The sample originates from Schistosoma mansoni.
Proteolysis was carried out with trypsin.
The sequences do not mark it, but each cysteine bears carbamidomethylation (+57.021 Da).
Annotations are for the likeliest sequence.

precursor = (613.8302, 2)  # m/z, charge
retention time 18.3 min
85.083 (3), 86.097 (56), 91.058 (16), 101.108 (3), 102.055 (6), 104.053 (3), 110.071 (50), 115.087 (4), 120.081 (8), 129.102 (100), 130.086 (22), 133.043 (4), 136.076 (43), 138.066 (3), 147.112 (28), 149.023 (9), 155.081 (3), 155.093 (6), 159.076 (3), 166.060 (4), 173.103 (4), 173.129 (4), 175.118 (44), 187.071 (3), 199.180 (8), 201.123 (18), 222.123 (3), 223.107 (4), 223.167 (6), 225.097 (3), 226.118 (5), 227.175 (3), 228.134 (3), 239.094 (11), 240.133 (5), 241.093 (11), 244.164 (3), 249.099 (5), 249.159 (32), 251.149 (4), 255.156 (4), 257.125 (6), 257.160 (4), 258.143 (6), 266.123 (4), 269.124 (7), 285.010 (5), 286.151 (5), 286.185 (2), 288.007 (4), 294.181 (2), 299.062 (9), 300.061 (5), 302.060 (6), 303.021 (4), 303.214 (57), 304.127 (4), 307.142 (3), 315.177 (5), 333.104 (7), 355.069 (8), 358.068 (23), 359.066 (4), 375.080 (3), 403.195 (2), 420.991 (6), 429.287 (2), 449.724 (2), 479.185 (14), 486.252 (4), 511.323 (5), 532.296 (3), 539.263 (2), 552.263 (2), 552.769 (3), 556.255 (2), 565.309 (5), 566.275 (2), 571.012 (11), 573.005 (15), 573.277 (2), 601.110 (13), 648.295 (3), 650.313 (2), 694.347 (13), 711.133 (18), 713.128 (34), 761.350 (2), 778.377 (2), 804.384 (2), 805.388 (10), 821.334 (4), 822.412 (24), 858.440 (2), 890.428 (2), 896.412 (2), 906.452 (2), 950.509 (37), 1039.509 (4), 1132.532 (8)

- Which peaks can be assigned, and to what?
  86.097,Imm-L/I
101.108,Imm-K
102.055,Imm-E
120.081,Imm-F
136.076,Imm-Y
175.118,y(1)
249.159,a(2)
286.185,y(2)-NH3
303.214,y(2)
403.195,y(6)-NH3^2
532.296,y(8)^2
565.309,y(4)
694.347,y(5)
805.388,y(6)-NH3
822.412,y(6)
950.509,y(7)

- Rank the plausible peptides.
  YIKQEFDKR
Confidence: 0.99
Competing matches: none